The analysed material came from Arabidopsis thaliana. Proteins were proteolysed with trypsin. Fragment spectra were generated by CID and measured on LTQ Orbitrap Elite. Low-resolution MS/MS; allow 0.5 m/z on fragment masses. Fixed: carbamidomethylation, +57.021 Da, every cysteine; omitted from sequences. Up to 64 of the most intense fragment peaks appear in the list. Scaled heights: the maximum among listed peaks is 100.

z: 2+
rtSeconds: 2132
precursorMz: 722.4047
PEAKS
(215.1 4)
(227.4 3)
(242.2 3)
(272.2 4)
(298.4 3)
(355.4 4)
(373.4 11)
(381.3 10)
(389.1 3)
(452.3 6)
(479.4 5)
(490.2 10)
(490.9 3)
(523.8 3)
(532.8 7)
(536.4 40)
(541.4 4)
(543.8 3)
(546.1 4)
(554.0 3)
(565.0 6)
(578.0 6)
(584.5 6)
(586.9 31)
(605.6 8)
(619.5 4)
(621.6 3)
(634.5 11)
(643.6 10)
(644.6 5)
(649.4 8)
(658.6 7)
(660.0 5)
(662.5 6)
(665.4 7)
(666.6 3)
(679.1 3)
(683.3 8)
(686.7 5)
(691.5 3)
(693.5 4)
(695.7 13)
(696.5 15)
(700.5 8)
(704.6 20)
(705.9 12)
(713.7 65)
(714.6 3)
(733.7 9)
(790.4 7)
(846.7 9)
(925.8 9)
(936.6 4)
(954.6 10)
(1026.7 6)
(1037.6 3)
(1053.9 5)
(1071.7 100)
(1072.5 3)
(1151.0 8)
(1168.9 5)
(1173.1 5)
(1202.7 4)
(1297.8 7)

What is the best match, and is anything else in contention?
SALTPQLKDTLEK
Match confidence: 0.99

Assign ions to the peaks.
1071.7 y9 | 713.7 precursor-H2O 2+ | 536.4 y9 2+ | 586.9 y10 2+ | 634.5 y11-H2O 2+ | 373.4 b4 | 954.6 b9 | 490.2 y4 | 643.6 y11 2+ | 846.7 y7 | 733.7 y6 | 649.4 b12 2+ | 605.6 y5 | 1297.8 b12 | 452.3 b5-H2O | 1053.9 y9-H2O | 1168.9 b11 | 693.5 b7-H2O | 272.2 b3 | 936.6 b9-H2O | 355.4 b4-H2O | 1037.6 b10-H2O | 679.1 y12 2+

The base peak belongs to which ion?
m/z 1071.7 is y9: the last 9 residues (PQLKDTLEK), charge 1+.